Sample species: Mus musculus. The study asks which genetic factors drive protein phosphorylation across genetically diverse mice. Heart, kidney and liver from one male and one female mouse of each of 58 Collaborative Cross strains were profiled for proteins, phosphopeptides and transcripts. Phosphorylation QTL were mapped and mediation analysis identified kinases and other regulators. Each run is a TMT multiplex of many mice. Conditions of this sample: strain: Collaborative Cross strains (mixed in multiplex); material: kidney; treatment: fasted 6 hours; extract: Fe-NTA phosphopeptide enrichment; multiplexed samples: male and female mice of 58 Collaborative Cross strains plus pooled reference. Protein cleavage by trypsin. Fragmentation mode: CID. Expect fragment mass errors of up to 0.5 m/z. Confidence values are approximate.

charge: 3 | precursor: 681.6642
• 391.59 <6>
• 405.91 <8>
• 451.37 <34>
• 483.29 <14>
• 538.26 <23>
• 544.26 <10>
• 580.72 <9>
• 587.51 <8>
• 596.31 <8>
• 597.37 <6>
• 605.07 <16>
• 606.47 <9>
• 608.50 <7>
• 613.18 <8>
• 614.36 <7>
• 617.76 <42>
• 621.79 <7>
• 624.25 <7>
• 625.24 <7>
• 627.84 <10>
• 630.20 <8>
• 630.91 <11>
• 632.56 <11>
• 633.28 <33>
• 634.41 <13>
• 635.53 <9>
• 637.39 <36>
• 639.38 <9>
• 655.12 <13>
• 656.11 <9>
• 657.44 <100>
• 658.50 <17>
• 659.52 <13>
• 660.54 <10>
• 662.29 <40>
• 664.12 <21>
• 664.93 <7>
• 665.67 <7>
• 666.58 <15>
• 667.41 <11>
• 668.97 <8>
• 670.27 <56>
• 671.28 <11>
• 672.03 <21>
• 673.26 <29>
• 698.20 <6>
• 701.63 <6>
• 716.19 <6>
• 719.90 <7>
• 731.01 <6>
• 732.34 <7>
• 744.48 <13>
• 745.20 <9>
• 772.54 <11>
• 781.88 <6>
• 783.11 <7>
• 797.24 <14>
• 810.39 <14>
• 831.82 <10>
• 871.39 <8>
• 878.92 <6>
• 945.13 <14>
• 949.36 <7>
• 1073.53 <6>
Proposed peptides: {"[+304.2071]-GLS[+79.9663]PAC[+57.0215]SDSSTLTLIH": 0.45}
Observed mass: 2041.971 Da
Fragment matches:
mz,ion
483.29,y4
596.31,y5
871.39,y8
1073.53,y10
617.76,y11++
701.63,y13++
810.39,b5
544.26,b3-H3PO4
624.25,b3-H2O
878.92,b14-H2O++